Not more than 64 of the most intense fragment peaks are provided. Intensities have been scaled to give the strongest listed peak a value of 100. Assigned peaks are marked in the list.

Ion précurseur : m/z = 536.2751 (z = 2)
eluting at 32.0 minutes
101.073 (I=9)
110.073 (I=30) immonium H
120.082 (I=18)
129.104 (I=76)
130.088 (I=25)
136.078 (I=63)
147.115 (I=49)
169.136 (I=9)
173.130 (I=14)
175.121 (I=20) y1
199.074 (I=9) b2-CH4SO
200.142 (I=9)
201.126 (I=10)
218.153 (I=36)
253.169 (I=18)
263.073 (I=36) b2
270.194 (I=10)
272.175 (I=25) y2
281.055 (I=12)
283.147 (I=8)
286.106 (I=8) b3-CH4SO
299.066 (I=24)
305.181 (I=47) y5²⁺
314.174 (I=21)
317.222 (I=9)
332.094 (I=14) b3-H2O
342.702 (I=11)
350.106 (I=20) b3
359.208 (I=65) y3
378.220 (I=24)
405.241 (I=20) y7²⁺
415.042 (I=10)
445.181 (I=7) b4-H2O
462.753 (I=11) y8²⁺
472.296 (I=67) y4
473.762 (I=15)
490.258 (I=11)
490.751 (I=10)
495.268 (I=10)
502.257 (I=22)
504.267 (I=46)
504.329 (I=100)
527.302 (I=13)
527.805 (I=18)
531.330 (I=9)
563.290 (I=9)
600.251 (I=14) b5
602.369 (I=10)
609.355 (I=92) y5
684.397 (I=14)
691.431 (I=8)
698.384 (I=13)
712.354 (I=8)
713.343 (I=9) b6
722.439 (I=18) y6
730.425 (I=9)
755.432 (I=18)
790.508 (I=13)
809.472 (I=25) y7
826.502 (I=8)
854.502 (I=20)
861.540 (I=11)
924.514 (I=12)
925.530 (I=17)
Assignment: M[Oxidation]DSIHLSPR
Conf.: 99%
Runners-up: none
Elemental formula: C44H74N14O15S
Calculated mass: 1070.5179 Da
Mass error: +16.6 ppm
Share of listed intensity explained: 38%
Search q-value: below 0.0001
Precursor neutral mass: 1070.536 Da

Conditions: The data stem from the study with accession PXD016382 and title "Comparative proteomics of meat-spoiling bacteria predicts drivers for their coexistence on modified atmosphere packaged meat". Sample conditions: material: bacterial cells; medium: meat simulation medium; time: exponential growth phase. Digested with trypsin. Peptides were fragmented with HCD and the spectra were recorded on Q Exactive HF-X.